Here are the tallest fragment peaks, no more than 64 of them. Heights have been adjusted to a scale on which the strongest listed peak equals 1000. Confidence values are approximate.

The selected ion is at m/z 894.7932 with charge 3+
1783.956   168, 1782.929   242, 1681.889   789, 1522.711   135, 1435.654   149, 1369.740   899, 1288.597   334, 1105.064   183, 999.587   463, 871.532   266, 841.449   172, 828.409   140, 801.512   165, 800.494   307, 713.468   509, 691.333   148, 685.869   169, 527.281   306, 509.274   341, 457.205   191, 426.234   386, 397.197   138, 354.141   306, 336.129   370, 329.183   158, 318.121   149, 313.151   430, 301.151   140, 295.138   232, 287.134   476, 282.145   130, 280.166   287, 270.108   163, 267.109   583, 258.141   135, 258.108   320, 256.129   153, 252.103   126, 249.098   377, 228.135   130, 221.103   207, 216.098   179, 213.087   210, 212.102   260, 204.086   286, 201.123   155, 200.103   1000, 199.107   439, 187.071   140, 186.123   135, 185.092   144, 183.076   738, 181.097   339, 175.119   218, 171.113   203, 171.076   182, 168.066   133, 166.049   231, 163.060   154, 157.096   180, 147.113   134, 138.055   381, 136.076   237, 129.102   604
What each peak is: y1 +K (147.113) | y6 (713.468) | y7 +S (800.494) | y8 +A (871.532) | y9 +Q (999.587) | y13 (1369.740) | y16 +PSQ (1681.889) | y16++ (841.449) | y17 +T (1782.929) | b2 +AQ (200.103) | b3 +S (287.134) | y1-H2O (129.102) | b2-NH3 (183.076) | b3-NH3 (270.108) | b5-H2O (457.205) | PSA internal (256.129) | PSQ-H2O internal (295.138) | PSQ internal (313.151) | TVQ internal (329.183) | PTVQ internal (426.234) | PTVQT internal (527.281)
Assignment: AQSSTPTVQTPSQPSADQASPVRLTK
Confidence: highly likely, 90%
Alternatives: none in contention
Error: -1.6 ppm; Explained intensity: 47%; Backbone bonds with an ion: 10 of 25; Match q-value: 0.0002

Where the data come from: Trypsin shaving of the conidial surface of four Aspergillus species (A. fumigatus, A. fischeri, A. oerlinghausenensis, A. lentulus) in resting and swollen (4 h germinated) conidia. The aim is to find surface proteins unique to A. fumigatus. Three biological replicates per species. Sample conditions: material: conidial surface peptides (trypsin shaving); medium: potato dextrose agar. Enzyme: trypsin. Analysis was carried out on Q Exactive HF.